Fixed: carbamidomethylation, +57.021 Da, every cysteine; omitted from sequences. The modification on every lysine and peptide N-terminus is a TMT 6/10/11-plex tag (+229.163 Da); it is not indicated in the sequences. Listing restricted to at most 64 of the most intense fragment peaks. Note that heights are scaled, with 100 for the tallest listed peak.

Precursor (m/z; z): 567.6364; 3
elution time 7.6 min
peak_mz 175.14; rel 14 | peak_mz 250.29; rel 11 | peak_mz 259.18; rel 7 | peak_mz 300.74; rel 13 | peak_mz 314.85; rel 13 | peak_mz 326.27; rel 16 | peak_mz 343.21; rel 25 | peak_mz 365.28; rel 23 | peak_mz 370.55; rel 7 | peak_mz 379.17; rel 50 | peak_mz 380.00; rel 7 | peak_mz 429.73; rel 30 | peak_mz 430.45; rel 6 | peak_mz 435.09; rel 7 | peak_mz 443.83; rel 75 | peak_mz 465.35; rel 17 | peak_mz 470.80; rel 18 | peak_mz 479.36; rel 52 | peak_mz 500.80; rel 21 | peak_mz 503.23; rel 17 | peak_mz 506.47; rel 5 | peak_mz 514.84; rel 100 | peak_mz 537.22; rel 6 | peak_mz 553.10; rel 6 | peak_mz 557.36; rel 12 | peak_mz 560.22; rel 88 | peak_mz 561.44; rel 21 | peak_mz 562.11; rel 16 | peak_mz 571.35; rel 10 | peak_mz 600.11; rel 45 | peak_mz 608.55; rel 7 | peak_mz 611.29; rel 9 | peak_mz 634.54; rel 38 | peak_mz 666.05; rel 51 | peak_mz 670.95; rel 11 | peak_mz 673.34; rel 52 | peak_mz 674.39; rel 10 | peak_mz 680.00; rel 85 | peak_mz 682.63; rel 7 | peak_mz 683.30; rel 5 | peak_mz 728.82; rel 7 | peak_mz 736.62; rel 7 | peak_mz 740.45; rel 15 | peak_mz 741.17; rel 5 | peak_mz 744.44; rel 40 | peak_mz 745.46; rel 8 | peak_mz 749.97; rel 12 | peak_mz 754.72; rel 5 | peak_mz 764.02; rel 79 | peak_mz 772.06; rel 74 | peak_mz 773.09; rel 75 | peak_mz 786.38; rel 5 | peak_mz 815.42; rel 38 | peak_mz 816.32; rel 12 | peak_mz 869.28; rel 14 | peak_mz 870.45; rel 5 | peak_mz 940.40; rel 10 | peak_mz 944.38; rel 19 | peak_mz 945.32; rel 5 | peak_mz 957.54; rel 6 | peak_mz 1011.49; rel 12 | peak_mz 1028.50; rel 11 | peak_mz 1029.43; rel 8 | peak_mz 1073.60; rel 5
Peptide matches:
* LREEEAALGCPAR, probability 99%
Molecular formula: C68[13C]4H122N21[15N]O23S; Theoretical neutral mass: 1699.8878 Da; Bond coverage: 9 of 12; Protein match: DNA repair protein XRCC3 (XRCC3, O43542); Protein positions: 301-313; Protein's organism: Homo sapiens
Peaks accounted for:
175.14 → y1
250.29 → b2^2
314.85 → b3^2
326.27 → y3-NH3
343.21 → y3 or b1
379.17 → b4^2
443.83 → b5^2
479.36 → b6^2
503.23 → y4
514.84 → b7^2
537.22 → y10^2
560.22 → y5
571.35 → b8^2
600.11 → b9^2
611.29 → b3-NH3
670.95 → b10-H2O^2 or y12-H2O^2
673.34 → y6
674.39 → y6 isotope
680.00 → y12^2 or b10^2
740.45 → b4-NH3
744.44 → y7
745.46 → y7 isotope
764.02 → b12^2
815.42 → y8
816.32 → y8 isotope
944.38 → y9
945.32 → y9 isotope
957.54 → b6
1011.49 → b7-NH3
1028.50 → b7
1029.43 → b7 isotope
1073.60 → y10

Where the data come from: The sample was sourced from Homo sapiens. Recorded for this sample: material: cell line lysate. The proteins had been digested by trypsin. MS2 spectra: CID, acquired on Orbitrap Fusion. Fragment m/z values are accurate only to about 0.5.